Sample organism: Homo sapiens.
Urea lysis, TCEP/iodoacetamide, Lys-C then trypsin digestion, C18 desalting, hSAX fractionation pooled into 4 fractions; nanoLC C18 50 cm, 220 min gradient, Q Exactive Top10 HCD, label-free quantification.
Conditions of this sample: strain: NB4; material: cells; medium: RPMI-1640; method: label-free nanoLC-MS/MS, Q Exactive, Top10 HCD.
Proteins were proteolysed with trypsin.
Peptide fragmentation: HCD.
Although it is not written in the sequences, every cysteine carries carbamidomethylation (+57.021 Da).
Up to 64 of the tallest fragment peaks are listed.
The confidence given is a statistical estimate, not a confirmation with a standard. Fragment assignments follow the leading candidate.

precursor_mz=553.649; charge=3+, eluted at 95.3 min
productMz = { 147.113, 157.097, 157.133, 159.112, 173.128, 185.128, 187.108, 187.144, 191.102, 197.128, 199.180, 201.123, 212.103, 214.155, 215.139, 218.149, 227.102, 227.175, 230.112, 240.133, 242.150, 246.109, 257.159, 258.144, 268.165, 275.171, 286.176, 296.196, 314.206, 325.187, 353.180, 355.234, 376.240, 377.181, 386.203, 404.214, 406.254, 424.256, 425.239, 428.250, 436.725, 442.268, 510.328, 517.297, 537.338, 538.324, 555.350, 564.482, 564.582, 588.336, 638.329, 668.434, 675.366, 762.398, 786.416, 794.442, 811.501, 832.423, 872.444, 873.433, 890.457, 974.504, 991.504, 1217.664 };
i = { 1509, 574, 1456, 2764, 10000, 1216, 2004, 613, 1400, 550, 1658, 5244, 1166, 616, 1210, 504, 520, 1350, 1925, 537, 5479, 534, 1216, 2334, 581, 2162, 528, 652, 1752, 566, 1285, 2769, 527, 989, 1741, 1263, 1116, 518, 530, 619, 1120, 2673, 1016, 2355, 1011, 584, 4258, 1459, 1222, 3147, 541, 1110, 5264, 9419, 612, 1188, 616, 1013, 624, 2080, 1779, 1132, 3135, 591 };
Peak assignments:
mz,ion
147.113,y1
275.171,y2
404.214,y3
517.297,y4
588.336,y5
675.366,y6
762.398,y7
890.457,y8
991.504,y9
1217.664,y11
201.123,b2
314.206,b3
442.268,b4
555.350,b5
668.434,b6
257.159,y2-H2O
258.144,y2-NH3
386.203,y3-H2O
872.444,y8-H2O
873.433,y8-NH3
436.725,y8-H2O^2
296.196,b3-H2O
424.256,b4-H2O
425.239,b4-NH3
537.338,b5-H2O
538.324,b5-NH3
173.128,a2
157.133,internal AL-CO
185.128,internal AL
187.144,internal IT-CO
197.128,internal IT-H2O
199.180,internal LL-CO
212.103,internal TQ-H2O
214.155,internal LQ-CO
215.139,internal IT
227.175,internal LL
230.112,internal TQ
242.150,internal LQ
246.109,internal SSA
355.234,internal LLQ
Peptide: SLLQLITQSSALEQK
ID confidence: 99%
Modified residues: none; Chemical formula: C72H127N19O25; Calculated monoisotopic mass: 1657.9251 Da; Source protein: DNA ligase 4 (LIG4, P49917); Species: Homo sapiens